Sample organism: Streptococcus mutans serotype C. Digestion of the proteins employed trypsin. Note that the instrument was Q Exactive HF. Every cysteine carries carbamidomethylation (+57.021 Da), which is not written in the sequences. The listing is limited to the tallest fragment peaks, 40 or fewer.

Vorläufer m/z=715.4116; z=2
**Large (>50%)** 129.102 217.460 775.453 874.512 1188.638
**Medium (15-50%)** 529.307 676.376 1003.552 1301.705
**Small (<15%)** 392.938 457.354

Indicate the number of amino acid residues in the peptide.
A total of 13 residues.

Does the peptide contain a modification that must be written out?
Modifications to report: none.

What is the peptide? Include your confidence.
1. KLGQEVVFPGVTR: 99%

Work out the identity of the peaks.
529.307	y5+
676.376	y6+ +F
775.453	y7+ +V
874.512	y8+ +V
1003.552	y9+ +E
1188.638	y11+ +GQ
1301.705	y12+ +L

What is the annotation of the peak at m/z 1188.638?
The annotation at m/z 1188.638 is y11+, which stands for the last 11 residues (GQEVVFPGVTR), charge 1+.

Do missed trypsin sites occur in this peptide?
The missed-cleavage count is 1, with no cut after K1.